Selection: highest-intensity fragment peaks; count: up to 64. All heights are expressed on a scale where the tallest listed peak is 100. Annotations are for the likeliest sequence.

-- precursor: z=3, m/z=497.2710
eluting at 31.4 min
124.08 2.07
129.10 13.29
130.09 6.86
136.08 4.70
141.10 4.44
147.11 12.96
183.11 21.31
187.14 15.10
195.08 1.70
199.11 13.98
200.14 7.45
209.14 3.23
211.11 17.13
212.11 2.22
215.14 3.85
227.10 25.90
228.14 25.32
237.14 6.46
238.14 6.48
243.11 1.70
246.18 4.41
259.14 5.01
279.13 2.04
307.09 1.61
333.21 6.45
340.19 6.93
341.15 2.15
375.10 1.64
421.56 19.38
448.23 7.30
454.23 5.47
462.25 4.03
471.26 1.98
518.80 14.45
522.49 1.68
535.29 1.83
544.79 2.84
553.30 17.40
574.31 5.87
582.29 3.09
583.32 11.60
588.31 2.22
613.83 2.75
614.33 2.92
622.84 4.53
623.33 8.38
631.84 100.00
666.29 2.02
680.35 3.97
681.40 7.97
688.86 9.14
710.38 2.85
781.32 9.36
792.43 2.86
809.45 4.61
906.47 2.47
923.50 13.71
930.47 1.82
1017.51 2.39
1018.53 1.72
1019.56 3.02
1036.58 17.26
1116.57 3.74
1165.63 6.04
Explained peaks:
147.11,y1
246.18,y2
333.21,y3
553.30,y5
681.40,y6
809.45,y7
923.50,y8
462.25,y8^2+
1036.58,y9
518.80,y9^2+
1165.63,y10
583.32,y10^2+
631.84,y11^2+
421.56,y11^3+
688.86,y12^2+
228.14,b2
454.23,b4
129.10,y1-18
130.09,y1-17
535.29,y5-18
792.43,y7-17
906.47,y8-17
1019.56,y9-17
574.31,y10-18^2+
622.84,y11-18^2+
623.33,y11-17^2+
680.35,y12-17^2+
211.11,b2-17
200.14,a2
199.11,int(PE-28)
212.11,int(NP)
227.10,int(PE)
243.11,int(NQ)
340.19,int(PEL)
341.15,int(NPE)
582.29,int(PELNQ)
710.38,int(PELNQK)
136.08,immonium Y
ID: INPELNQKGYSVK, probability 99%
Chemical formula: C66H108N18O21
Monoisotopic mass: 1488.7936 Da
Precursor error: -1.7 ppm
Intensity explained: 78%
From protein: Dual specificity mitogen-activated protein kinase kinase 6 (MAP2K6, P52564)
Taxon: Homo sapiens
Neutral mass: 1488.791 Da

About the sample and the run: Biological source: Homo sapiens. Enzyme: trypsin. MS2 fragmentation method: HCD.